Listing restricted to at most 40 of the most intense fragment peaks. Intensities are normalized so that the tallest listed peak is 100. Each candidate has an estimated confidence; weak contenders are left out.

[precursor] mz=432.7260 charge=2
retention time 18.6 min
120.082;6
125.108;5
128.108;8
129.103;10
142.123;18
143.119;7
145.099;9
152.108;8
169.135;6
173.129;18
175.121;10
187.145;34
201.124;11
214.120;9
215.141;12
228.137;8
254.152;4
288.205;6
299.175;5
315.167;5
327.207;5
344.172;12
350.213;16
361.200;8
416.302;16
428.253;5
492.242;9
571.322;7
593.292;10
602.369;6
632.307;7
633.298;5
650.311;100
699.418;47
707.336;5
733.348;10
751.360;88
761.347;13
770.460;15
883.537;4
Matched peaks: 175.121 -> y1; 187.145 -> a2; 215.141 -> b2; 254.152 -> b3-H2O; 344.172 -> y2-NH3; 361.200 -> y2; 492.242 -> y3; 593.292 -> y4; 632.307 -> y5-H2O; 650.311 -> y5; 733.348 -> y6-H2O; 751.360 -> y6
Call: LTGTMWR (confident)
Modifications: none
Formula: C38H61N11O10S
Calculated monoisotopic mass: 863.4324 Da
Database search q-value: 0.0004
Protein: Probable septum site-determining protein MinC (minC, A0A8S0WKK3)
Location: 214-220
Organism: Acididesulfobacillus acetoxydans
Precursor neutral mass: 863.437 Da
Looks chimeric with: VTVNLAPADLRK/3 at m/z 432.93, with 201.124 -> b2; 416.302 -> y3; 602.369 -> y5; 699.418 -> y6; 770.460 -> y7; 883.537 -> y8

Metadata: organism=Acididesulfobacillus acetoxydans. The sample: strain: DSM 29876; material: cells; medium: anoxic basal medium with glycerol and yeast extract; time: mid-exponential phase; treatment: sulfate as electron acceptor (20 mM sulfate). Proteins were digested with trypsin. Precursors were fragmented using HCD; instrument: Orbitrap Exploris 480.